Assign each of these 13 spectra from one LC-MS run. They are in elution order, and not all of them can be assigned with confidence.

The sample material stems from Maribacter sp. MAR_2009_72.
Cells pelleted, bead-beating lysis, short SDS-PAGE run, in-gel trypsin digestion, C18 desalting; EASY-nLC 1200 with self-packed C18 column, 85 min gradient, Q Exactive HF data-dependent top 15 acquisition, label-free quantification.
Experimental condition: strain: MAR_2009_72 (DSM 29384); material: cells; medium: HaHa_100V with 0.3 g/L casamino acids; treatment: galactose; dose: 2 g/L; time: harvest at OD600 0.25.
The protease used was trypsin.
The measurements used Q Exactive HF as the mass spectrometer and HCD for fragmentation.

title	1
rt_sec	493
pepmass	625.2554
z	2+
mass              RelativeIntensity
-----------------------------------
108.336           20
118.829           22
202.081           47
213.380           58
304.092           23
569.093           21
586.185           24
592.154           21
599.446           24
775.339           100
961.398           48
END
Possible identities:
1. SNSGEGGEDQNR [high, 90%]
Theoretical neutral mass: 1248.4967 Da | Precursor neutral mass: 1248.496 Da | Residues the ladder does not order: S1-N2, G4-E5, G6-R12
Ion assignments: {"775.339": "y(7)", "961.398": "y(9)", "202.081": "b(2)"}

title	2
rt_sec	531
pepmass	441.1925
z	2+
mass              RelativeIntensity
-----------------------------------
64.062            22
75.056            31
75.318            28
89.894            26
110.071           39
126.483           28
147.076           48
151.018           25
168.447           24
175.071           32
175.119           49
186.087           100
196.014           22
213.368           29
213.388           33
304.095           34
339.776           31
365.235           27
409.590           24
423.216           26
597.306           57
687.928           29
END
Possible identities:
1. SSGENTMR [very low, 35%]
Precursor neutral mass: 880.370 Da
Ion assignments: {"175.119": "y(1)", "147.076": "a(2)", "175.071": "b(2)"}

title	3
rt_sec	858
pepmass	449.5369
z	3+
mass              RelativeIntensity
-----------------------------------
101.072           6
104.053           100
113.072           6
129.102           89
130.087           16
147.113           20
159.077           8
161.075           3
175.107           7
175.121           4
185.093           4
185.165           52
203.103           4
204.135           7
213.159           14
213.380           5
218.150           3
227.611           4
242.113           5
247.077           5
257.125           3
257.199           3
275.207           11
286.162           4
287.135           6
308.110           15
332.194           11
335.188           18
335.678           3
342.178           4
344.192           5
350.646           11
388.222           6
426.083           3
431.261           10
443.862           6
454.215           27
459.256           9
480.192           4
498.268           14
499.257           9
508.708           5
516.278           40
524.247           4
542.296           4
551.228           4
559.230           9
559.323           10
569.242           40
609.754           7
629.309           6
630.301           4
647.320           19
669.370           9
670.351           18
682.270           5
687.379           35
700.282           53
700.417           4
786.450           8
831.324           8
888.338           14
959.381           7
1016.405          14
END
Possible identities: no confident match
Precursor neutral mass: 1345.589 Da

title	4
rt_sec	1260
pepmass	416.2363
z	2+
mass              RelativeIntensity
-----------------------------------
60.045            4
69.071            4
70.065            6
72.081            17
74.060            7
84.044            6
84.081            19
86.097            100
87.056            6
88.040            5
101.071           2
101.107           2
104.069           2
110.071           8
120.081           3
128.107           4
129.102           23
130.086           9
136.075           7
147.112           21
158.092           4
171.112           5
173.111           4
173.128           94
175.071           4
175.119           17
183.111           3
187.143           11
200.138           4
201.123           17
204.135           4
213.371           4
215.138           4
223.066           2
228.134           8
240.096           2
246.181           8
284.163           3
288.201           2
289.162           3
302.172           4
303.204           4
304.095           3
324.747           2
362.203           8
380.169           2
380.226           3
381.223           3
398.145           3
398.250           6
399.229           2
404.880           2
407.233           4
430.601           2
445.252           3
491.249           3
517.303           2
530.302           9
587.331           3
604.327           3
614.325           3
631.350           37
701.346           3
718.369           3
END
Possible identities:
1. SITLQNR [low, 40%]
Precursor neutral mass: 830.458 Da
Ion assignments: {"86.097": "imm. L/I", "173.128": "a(2)", "631.350": "y(5)", "175.119": "y(1)", "201.123": "b(2)", "187.143": "internal IT-CO", "530.302": "y(4)", "74.060": "imm. T", "84.044": "imm. Q-NH3", "87.056": "imm. N", "60.045": "a(1)", "158.092": "y(1)-NH3", "302.172": "b(3)", "215.138": "internal IT", "407.233": "precursor-H2O 2+", "284.163": "b(3)-H2O", "183.111": "b(2)-H2O", "289.162": "y(2)", "614.325": "y(5)-NH3", "101.071": "imm. Q"}

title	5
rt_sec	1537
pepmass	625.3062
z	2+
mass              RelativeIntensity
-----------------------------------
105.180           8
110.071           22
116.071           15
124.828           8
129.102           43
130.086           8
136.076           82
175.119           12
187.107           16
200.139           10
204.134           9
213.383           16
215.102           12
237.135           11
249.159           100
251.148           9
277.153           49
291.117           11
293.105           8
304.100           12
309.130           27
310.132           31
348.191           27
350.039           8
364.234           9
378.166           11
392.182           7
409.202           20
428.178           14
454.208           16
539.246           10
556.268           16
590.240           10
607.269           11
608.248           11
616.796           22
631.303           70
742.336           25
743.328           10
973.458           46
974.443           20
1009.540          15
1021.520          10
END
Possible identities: none found
Precursor neutral mass: 1248.598 Da

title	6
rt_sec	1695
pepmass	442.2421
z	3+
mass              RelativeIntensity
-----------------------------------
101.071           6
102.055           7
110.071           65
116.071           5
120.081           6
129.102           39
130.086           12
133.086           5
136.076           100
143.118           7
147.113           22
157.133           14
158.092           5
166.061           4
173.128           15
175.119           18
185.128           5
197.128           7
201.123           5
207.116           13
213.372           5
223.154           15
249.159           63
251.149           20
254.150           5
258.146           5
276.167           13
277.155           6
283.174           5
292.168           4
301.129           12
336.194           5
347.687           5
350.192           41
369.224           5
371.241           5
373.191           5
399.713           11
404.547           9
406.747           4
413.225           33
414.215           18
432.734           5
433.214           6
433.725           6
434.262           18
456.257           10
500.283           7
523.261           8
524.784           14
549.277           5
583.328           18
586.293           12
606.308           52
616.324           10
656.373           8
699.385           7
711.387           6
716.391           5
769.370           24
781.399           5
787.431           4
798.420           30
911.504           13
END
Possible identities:
1. KEAISSEFKASK [very low, 35%]
Precursor neutral mass: 1323.704 Da
Ion assignments: {"129.102": "y(1)-H2O", "147.113": "y(1)", "130.086": "y(1)-NH3", "616.324": "b(6)", "102.055": "imm. E", "120.081": "imm. F", "433.725": "y(8)-NH3 2+", "258.146": "b(2)", "373.191": "b(7) 2+"}

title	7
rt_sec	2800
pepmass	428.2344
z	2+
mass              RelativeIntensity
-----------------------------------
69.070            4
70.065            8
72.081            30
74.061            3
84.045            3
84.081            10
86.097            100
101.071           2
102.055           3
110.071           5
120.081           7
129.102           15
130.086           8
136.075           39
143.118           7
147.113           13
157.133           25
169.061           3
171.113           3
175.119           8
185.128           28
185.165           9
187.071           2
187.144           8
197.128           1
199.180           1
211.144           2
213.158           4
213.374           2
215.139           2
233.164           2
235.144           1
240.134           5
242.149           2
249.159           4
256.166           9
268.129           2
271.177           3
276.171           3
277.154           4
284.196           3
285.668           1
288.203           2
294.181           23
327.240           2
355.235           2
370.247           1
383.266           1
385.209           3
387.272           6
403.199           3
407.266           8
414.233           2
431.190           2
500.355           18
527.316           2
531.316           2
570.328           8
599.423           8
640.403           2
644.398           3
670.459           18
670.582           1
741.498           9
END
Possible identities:
1. EGVYIFK [high, 85%]
Theoretical neutral mass: 854.4538 Da | Precursor neutral mass: 854.454 Da | Residues the ladder does not order: E1-G2
Ion assignments: {"86.097": "imm. L/I", "136.075": "imm. Y", "72.081": "imm. V", "294.181": "y(2)", "129.102": "y(1)-H2O", "147.113": "y(1)", "84.081": "imm. K-NH3", "570.328": "y(4)", "407.266": "y(3)", "130.086": "y(1)-NH3", "120.081": "imm. F", "277.154": "y(2)-NH3", "84.045": "imm. E-H2O", "102.055": "a(1)", "169.061": "b(2)-H2O", "276.171": "y(2)-H2O", "431.190": "b(4)-H2O", "187.071": "b(2)", "268.129": "b(3)-H2O", "285.668": "y(4) 2+"}
Probable co-eluting peptide: IAAVLVLR (2+), giving y(1) 175.119, b(2) 185.128, b(3) 256.166, y(2) 288.203, b(4) 355.235, y(3) 387.272, y(4) 500.355, y(5) 599.423, y(6) 670.459, y(7) 741.498

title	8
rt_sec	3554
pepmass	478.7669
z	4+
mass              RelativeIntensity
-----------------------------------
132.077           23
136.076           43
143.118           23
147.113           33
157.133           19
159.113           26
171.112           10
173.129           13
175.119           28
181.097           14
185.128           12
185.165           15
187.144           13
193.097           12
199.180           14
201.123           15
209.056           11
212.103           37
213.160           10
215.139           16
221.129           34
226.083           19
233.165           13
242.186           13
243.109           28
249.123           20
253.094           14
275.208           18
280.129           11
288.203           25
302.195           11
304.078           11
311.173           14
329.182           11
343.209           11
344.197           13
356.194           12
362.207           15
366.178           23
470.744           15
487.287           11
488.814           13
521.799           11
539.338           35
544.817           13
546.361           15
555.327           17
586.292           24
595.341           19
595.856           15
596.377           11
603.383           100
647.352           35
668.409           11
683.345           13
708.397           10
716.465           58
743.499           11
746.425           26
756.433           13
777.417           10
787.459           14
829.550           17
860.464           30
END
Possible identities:
1. DHLLPFTFTRPVAEIR [moderate, 70%]
Precursor neutral mass: 1911.038 Da
Ion assignments: {"860.464": "b(15)-H2O 2+", "175.119": "y(1)", "288.203": "y(2)", "366.178": "b(3)", "595.341": "y(10) 2+", "253.094": "b(2)", "544.817": "y(9) 2+", "708.397": "y(12)-H2O 2+"}
Probable co-eluting peptide: NQLTFLLGSALKK (3+), giving y(1) 147.113, b(2) 243.109, y(2) 275.208, b(3) 356.194, y(5) 546.361, y(6) 603.383, y(7) 716.465, y(8) 829.550

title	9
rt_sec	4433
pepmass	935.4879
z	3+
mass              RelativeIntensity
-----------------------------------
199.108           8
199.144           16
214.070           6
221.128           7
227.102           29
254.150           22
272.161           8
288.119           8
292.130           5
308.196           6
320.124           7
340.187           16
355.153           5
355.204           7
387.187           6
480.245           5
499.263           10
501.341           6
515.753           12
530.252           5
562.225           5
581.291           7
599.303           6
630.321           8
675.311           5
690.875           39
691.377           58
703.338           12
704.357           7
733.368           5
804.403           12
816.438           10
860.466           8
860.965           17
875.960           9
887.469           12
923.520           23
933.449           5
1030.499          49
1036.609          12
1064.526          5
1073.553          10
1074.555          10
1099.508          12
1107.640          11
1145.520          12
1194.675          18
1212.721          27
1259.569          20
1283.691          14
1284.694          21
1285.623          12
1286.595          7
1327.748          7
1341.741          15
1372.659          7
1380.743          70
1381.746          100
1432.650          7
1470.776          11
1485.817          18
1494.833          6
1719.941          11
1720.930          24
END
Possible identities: no peptide assigned
Precursor neutral mass: 2803.442 Da

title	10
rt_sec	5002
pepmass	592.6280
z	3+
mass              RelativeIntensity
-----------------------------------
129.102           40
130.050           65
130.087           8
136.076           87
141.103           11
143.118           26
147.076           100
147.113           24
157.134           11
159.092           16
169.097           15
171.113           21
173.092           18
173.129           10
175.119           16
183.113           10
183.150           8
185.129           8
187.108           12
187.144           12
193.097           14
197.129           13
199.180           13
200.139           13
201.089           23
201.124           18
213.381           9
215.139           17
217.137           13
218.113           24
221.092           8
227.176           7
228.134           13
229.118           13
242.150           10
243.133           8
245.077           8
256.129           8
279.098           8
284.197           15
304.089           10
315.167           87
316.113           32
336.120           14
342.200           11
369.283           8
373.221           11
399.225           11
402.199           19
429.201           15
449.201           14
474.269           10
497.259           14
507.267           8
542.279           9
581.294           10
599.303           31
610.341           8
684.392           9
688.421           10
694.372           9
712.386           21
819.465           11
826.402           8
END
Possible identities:
1. AEDLLGILGYDVDSPAQ [very high, 99%]
Theoretical neutral mass: 1774.8625 Da | Precursor neutral mass: 1774.862 Da | Residues the ladder does not order: A1-E2, L8-D13
Ion assignments: {"147.076": "y(1)", "136.076": "imm. Y", "315.167": "y(3)", "130.050": "y(1)-NH3", "316.113": "b(3)", "599.303": "b(6)", "143.118": "internal LG-CO", "218.113": "y(2)", "201.089": "b(2)", "171.113": "internal LG", "712.386": "b(7)", "402.199": "y(4)", "173.092": "a(2)", "201.124": "internal DL-CO", "169.097": "internal PA", "429.201": "b(4)", "284.197": "internal LLG", "193.097": "internal GY-CO", "336.120": "internal GYD", "449.201": "internal LGYD", "199.180": "internal LL-CO", "229.118": "internal DL", "399.225": "internal DLLG", "141.103": "internal PA-CO", "342.200": "internal DLL", "581.294": "b(6)-H2O", "542.279": "b(5)", "684.392": "a(7)", "694.372": "b(7)-H2O", "245.077": "internal ED", "221.092": "internal GY", "256.129": "internal SPA", "279.098": "internal YD", "227.176": "internal LL"}

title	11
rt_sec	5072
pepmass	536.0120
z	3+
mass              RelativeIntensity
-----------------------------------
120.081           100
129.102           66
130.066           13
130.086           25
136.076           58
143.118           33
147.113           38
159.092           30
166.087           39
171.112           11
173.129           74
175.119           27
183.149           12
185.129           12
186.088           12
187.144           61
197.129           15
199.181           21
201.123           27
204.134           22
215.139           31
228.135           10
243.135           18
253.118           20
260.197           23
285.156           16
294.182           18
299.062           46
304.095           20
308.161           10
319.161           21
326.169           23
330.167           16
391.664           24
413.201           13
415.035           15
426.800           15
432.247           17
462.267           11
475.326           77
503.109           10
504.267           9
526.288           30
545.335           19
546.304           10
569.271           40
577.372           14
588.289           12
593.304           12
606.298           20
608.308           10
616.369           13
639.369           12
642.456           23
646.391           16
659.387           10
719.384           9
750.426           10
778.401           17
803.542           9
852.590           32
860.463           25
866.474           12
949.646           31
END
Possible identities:
1. SIEITIPPLGIVIIK [very high, 98%]
Theoretical neutral mass: 1605.0117 Da | Precursor neutral mass: 1605.014 Da | Residues the ladder does not order: S1-I2, I4-I6, P8-L9, G10-V12
Ion assignments: {"475.326": "y(9) 2+", "173.129": "a(2)", "129.102": "y(1)-H2O", "187.144": "y(3) 2+", "147.113": "y(1)", "852.590": "y(8)", "949.646": "y(9)", "526.288": "b(5)-H2O", "201.123": "b(2)", "130.086": "y(1)-NH3", "260.197": "y(2)", "642.456": "y(6)", "330.167": "b(3)", "426.800": "y(8) 2+", "577.372": "internal PPLGIV", "639.369": "b(6)-H2O"}

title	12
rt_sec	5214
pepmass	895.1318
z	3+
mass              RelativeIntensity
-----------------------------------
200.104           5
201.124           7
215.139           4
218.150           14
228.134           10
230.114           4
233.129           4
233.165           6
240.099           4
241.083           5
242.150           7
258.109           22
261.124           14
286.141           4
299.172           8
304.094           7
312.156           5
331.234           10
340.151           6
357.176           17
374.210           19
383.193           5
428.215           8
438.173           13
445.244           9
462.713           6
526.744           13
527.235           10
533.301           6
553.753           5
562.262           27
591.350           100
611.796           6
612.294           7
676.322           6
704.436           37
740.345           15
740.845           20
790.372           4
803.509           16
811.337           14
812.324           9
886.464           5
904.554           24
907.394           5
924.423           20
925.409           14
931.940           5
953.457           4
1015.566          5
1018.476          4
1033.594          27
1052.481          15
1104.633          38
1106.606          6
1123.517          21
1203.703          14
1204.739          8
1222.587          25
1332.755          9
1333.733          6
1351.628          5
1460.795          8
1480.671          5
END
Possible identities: no peptide assigned
Precursor neutral mass: 2682.374 Da

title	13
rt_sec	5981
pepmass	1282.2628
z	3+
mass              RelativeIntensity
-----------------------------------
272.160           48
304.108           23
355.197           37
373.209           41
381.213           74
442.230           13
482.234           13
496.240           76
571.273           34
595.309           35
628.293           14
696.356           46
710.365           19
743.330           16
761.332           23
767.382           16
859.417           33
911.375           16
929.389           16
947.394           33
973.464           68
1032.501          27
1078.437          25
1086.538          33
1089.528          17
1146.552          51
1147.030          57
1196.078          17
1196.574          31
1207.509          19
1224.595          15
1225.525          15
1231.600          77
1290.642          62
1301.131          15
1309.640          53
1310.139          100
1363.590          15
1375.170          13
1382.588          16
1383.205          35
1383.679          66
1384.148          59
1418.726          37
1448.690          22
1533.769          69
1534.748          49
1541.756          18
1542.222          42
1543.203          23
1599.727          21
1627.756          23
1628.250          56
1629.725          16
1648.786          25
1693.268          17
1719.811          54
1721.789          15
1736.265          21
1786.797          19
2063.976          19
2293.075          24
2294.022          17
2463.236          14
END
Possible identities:
1. TGITSEGDGEM(ox)FGVAVNNGSSIADDKGFVNYTVDFSK [high, 90%]
Theoretical neutral mass: 3843.7421 Da | Precursor neutral mass: 3843.767 Da | Residues the ladder does not order: T1-I3, E6-D8, G9-E10, M11-V14, A15-V29, F35-K37
Ion assignments: {"496.240": "y(4)", "381.213": "y(3)", "973.464": "y(8)", "272.160": "b(3)", "696.356": "y(6)", "373.209": "b(4)", "355.197": "b(4)-H2O", "595.309": "y(5)", "571.273": "b(6)-H2O", "947.394": "b(10)", "859.417": "y(7)", "761.332": "b(8)", "1693.268": "y(32) 2+", "929.389": "b(10)-H2O", "1224.595": "y(23) 2+", "628.293": "b(7)-H2O", "442.230": "b(5)-H2O"}